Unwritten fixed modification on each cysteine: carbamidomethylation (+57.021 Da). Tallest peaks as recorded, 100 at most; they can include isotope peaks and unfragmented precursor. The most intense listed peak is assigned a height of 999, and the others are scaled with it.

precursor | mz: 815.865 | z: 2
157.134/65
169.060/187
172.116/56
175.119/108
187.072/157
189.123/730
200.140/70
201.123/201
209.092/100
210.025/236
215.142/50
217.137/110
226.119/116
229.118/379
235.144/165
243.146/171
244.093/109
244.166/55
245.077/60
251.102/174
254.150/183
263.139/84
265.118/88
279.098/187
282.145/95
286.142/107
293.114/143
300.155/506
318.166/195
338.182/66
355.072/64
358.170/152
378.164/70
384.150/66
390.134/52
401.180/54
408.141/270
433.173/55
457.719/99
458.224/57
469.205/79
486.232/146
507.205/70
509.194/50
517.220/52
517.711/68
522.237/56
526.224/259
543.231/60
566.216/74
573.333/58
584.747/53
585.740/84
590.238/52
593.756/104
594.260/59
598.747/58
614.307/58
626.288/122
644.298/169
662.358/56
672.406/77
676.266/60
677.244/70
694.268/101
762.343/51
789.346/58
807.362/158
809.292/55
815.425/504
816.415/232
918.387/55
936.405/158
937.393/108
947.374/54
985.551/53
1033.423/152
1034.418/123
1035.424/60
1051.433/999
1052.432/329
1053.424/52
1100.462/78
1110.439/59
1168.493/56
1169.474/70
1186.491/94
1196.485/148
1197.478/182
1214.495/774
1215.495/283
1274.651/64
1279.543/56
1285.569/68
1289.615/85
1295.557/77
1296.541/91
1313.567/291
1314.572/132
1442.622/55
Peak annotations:
m/z 169.060: EG-18 internal
m/z 187.072: EG internal
m/z 189.123: y2
m/z 201.123: VE-28 internal
m/z 226.119: b2-17
m/z 229.118: VE internal
m/z 235.144: YV-28 internal
m/z 243.146: b2
m/z 244.093: DQ internal
m/z 245.077: ED internal
m/z 251.102: DY-28 internal
m/z 263.139: YV internal
m/z 265.118: TY internal
m/z 279.098: DY internal
m/z 286.142: VEG internal
m/z 293.114: YE internal
m/z 300.155: y3-18
m/z 318.166: y3
m/z 358.170: b3
m/z 378.164: DYV internal
m/z 408.141: YED internal
m/z 469.205: b4-17
m/z 486.232: b4
m/z 507.205: EDYV internal
m/z 517.220: b9-18(2+)
m/z 517.711: b9-17(2+)
m/z 526.224: b9(2+)
m/z 598.747: b10-18(2+)
m/z 626.288: b6-18
m/z 644.298: b6
m/z 789.346: b7-18
m/z 807.362: b7
m/z 918.387: b8-18
m/z 936.405: b8
m/z 1033.423: b9-18
m/z 1034.418: b9-18+i
m/z 1035.424: b9-18+2i
m/z 1051.433: b9
m/z 1052.432: b9+i
m/z 1196.485: b10-18
m/z 1197.478: b10-17
m/z 1214.495: b10
m/z 1215.495: b10+i
m/z 1285.569: a11
m/z 1295.557: b11-18
m/z 1296.541: b11-17
m/z 1313.567: b11
m/z 1314.572: b11+i
Sequence: NKDQGTYEDYVEGL, 99%
Matched intensity: 68%; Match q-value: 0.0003; Protein: Myosin light polypeptide 6 (MYL6, P60660); Stretches of unproven order: N1-K2, G5-T6, G13-L14

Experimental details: Taxon: Homo sapiens. Sample conditions: strain: HEK293T; material: cells; genotype: overexpression of GFP-USF2; treatment: GFP-Trap pull-down (bait GFP-USF2); extract: GFP-Trap eluate. Digestion: trypsin. For these measurements the instrument was Orbitrap Exploris 240 and fragmentation was done by HCD.